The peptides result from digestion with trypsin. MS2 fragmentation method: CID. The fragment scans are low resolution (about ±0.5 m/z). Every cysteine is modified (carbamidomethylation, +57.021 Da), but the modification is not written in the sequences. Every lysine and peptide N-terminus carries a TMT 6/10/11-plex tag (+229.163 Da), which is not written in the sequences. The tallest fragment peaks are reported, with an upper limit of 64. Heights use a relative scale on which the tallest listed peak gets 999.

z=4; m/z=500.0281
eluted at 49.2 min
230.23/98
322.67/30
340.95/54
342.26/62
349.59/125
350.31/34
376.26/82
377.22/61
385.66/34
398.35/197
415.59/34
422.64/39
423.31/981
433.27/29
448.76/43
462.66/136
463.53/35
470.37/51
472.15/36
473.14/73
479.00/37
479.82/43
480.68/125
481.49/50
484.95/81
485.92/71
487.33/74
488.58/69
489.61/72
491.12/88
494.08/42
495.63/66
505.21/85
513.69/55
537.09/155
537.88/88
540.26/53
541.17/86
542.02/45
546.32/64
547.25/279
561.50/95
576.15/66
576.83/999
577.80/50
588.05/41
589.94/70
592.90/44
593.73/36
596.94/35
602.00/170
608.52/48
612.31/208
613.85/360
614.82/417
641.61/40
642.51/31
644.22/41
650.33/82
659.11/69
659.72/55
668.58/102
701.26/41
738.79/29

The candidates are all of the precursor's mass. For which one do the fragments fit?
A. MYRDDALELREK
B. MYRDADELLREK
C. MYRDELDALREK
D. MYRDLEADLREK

Final answer: C, MYRDELDALREK. Count the b and y ions that match: 11 for A, 12 for B, 15 for C and 11 for D.

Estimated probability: 99%
Labelled peaks:
y1	376.26
b4²⁺	398.35
y5²⁺	423.31
b5²⁺	462.66
y6²⁺	480.68
y2	505.21
b7²⁺	576.83
y8²⁺	602.00
b8²⁺	612.31